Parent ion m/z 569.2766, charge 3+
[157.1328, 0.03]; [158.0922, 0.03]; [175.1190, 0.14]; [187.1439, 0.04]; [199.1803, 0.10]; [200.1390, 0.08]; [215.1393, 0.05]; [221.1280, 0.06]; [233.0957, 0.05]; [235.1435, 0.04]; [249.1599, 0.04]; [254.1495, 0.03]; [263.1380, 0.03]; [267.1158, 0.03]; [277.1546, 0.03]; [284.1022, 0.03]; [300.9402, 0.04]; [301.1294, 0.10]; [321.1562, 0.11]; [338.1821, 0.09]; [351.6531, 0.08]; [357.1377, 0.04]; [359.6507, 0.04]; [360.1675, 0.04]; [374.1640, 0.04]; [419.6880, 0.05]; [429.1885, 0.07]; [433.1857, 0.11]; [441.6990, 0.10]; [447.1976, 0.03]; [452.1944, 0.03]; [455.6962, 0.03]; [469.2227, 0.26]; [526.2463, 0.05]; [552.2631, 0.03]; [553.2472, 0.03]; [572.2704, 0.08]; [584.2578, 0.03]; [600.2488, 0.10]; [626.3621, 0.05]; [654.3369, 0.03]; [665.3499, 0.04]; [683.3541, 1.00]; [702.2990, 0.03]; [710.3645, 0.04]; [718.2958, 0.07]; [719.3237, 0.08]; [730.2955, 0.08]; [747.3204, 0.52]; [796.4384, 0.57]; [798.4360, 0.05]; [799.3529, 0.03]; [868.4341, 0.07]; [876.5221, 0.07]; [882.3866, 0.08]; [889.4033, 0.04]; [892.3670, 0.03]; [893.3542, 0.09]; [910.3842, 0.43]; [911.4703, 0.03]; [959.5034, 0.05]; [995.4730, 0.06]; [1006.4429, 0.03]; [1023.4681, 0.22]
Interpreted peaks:
* 683.35 = y5
* 796.44 = y6
* 747.32 = b6
* 910.38 = b7
* 469.22 = y3
* 1023.47 = b8
* 175.12 = y1
* 321.16 = y2-NH3
* 301.13 = b2
* 600.25 = b5
* 338.18 = y2
* 893.35 = b7-NH3
* 882.39 = a7
* 719.32 = a6
* 730.30 = b6-NH3
* 429.19 = b3
* 995.47 = a8
* 959.50 = y7
* 215.14 = internal IT
* 233.10 = internal TM
* 374.16 = b6++
* 249.16 = internal YI-CO
* 665.35 = y5-H2O
* 187.14 = internal IT-CO
* 447.20 = internal QGNF
* 553.25 = y4-NH3
* 158.09 = y1-NH3
* 552.26 = y4-H2O
* 892.37 = b7-H2O
* 452.19 = y3-NH3
* 455.70 = b7++
* 277.15 = internal YI
* 1006.44 = b8-NH3
What it could be:
1) YHQGNFYIITMYR	firm
Molecular formula: C80H112N20O20S; Theoretical neutral mass: 1704.8082 Da; Matched intensity: 74%; Backbone bonds with an ion: 9 of 12; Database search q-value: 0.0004; Residues the ladder does not order: Y1-H2, G4-N5, I9-T10

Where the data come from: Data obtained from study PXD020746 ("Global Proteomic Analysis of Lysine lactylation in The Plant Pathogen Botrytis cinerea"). Sample conditions: organism: Botrytis cinerea; strain: B05.10; material: mycelium; genotype: wild type; medium: YEPD; extract: anti-lactyllysine enriched tryptic peptides. Proteolytic enzyme: trypsin. Tandem mass spectra were obtained on Q Exactive HF by means of HCD fragmentation.